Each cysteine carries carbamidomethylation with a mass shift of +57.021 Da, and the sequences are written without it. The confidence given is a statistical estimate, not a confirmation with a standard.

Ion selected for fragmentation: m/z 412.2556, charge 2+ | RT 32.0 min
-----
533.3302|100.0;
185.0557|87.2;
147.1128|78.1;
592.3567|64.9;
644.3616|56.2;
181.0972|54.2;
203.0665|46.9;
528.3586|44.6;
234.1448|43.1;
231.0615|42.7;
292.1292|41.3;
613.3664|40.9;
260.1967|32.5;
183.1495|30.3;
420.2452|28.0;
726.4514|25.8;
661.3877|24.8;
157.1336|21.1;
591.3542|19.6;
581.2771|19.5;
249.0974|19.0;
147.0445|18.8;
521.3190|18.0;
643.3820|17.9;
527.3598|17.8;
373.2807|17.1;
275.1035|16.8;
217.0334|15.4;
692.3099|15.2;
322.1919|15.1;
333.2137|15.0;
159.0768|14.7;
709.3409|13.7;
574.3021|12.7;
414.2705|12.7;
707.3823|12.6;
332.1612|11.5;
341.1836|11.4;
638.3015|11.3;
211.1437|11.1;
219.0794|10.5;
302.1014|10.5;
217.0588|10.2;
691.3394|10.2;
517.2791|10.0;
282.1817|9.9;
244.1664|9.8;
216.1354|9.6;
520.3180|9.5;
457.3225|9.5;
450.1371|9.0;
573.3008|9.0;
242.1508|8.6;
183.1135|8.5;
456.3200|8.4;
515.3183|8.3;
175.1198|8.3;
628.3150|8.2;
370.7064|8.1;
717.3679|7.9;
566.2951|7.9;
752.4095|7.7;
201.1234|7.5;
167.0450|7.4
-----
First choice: PLAQGPLK
ID confidence: 98%
Molecular formula: C38H66N10O10; Theoretical neutral mass: 822.4963 Da; Intensity explained: 17%; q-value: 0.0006; Protein match: 5'-nucleotidase, cytosolic IA (NT5C1A, E1BF39); Taxon: Bos taurus; Observed mass: 822.497 Da; Stretches of unproven order: G5-P6
Fragment ions: y(1) = 147.1128, y(2) = 260.1967, y(4) = 414.2705, y(6) = 613.3664, y(7) = 726.4514, b(2) = 211.1437, b(3) = 282.1817, a(2) = 183.1495

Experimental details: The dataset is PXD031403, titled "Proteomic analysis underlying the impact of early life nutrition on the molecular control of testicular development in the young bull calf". Taxon: Bos taurus. Recorded for this sample: material: testes parenchyma. Proteins were subjected to digestion with trypsin. Spectra from Q Exactive, fragmentation method HCD.